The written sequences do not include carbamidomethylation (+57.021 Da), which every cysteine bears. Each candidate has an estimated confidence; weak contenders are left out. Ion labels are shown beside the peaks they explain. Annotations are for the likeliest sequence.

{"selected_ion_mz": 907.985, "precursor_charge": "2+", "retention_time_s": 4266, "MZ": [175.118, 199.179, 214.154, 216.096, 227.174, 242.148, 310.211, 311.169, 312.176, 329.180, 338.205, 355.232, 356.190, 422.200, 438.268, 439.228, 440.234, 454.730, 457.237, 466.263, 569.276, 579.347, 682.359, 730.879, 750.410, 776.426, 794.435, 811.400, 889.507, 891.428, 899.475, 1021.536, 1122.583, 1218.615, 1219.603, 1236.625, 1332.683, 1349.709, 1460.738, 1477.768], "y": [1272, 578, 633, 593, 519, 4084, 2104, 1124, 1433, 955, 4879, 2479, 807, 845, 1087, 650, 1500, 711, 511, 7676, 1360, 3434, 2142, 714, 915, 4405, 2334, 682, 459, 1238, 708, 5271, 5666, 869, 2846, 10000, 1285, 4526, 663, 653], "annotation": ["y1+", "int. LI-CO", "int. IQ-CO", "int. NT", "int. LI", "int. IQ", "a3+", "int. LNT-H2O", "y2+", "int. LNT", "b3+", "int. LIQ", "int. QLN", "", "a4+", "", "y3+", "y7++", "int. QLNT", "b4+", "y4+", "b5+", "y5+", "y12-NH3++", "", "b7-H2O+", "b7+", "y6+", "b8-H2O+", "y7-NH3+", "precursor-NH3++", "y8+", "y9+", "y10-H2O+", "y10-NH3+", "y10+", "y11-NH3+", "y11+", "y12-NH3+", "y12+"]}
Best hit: (-17.03)-QLIQLNTLPELEQHR, probability 0.99
Chemical formula: C80H131N23O25
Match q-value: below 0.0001
Stretches of unproven order: Q1-I3

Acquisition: Proteolysis was carried out with trypsin. Instrument and fragmentation method: Orbitrap Fusion Lumos, HCD.